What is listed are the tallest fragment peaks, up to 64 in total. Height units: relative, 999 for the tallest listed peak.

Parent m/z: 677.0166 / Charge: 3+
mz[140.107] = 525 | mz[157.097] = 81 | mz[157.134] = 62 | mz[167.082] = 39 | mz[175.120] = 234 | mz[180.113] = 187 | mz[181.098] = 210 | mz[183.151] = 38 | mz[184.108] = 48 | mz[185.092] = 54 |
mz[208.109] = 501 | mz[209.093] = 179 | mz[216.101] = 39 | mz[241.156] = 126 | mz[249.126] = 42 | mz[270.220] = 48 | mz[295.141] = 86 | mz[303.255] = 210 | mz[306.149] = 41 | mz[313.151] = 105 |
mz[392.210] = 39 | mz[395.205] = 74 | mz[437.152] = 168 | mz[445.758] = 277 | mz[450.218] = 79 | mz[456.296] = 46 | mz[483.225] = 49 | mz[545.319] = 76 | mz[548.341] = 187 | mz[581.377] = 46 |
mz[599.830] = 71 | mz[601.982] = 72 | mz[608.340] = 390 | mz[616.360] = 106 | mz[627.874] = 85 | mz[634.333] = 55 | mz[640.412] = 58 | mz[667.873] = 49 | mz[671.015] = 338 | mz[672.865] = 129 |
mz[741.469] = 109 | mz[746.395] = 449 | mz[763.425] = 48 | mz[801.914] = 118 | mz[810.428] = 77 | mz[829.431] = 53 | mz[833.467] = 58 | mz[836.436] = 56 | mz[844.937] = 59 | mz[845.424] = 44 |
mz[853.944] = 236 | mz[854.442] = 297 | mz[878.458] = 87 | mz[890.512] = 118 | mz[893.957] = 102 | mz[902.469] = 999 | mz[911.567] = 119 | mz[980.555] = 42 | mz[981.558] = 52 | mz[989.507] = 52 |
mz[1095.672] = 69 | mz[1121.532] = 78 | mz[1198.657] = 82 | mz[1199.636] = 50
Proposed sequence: QPPSQFEPLDMK[+56.0262]LMRR (probable, 90%)
Modified residues: propionylation on K12
Chemical formula: C89H145N25O25S2
Precursor mass error: -0.3 ppm
Bonds covered: 9 of 15
Organism: Homo sapiens
Measured neutral mass: 2028.028 Da
Labelled peaks: 902.469: y14 2+; 208.109: b2-H2O; 746.395: y11 2+; 608.340: y9 2+; 671.015: p-H2O 3+; 854.442: y13 2+ isotope; 445.758: y6 2+; 853.944: y13 2+; 175.120: y1; 209.093: b2-NH3; 672.865: y10 2+; 890.512: y6; 801.914: y12-NH3 2+; 313.151: internal PSQ; 893.957: y14-NH3 2+; 295.141: internal PSQ-H2O; 1198.657: y9-NH3; 157.097: internal PS-CO; 1121.532: b10-H2O; 810.428: y12 2+; 601.982: y14 3+; 599.830: y9-NH3 2+; 844.937: y13-H2O 2+; 634.333: y15 3+; 185.092: internal PS; 845.424: y13-NH3 2+; 306.149: b3-NH3; 167.082: internal PS-H2O; 216.101: internal SQ

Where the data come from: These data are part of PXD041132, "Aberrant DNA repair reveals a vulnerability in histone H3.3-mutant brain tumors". The specimen is from Homo sapiens. Conditions of this sample: strain: U2OS; material: cells (histone gel bands from total extract). The proteins had been digested by trypsin. Fragmentation: HCD; instrument: Q Exactive HF.